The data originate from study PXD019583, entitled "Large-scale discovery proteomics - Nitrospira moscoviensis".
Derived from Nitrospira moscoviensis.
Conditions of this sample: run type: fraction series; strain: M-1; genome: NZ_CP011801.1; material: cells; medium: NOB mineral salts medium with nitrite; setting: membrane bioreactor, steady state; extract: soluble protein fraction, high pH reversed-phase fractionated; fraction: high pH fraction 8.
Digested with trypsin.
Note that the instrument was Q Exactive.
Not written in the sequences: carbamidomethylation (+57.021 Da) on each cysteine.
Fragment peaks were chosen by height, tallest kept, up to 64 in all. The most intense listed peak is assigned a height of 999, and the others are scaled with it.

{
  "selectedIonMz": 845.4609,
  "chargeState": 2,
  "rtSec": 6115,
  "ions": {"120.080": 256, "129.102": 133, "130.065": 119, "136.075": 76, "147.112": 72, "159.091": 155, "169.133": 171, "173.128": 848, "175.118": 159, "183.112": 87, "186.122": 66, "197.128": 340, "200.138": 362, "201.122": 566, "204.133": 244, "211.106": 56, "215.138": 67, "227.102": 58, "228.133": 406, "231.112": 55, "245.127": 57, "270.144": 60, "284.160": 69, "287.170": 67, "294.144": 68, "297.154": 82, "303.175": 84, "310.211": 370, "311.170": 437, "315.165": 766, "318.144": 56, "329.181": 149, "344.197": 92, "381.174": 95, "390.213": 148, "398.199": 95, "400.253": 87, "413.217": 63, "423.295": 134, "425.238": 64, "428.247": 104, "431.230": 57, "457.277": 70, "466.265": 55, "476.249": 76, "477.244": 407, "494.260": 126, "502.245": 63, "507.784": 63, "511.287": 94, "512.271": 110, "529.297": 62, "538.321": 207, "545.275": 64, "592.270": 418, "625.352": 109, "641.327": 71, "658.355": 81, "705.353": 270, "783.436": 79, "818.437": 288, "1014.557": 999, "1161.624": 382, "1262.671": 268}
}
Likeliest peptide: SLNLTFPVLIDSWGK
Confidence: firm
Alternative assignments: none in contention
Modifications: none | Calculated monoisotopic mass: 1688.9138 Da | Precursor error: -3.9 ppm | Bonds covered: 12 of 14 | Precursor neutral mass: 1688.907 Da
Fragment annotation:
imm F 120.080
y1-H2O 129.102
y1 147.112
imm W 159.091
PV-CO internal 169.133
a2 173.128
b2-H2O 183.112
y2-H2O 186.122
PV internal 197.128
LN-CO internal 200.138
b2 201.122
y2 204.133
LT internal 215.138
LN internal 228.133
FP internal 245.127
a3 287.170
b3-H2O 297.154
PVL internal 310.211
NLT-H2O internal 311.170
b3 315.165
NLT internal 329.181
FPV internal 344.197
y3 390.213
a4 400.253
PVLI internal 423.295
b4 428.247
FPVL internal 457.277
NLTF internal 476.249
y4 477.244
y9++ 507.784
b5-H2O 511.287
b5-NH3 512.271
b5 529.297
PVLID internal 538.321
y5 592.270
PVLIDS internal 625.352
b6-H2O 658.355
y6 705.353
y7 818.437
y9 1014.557
y10 1161.624
y11 1262.671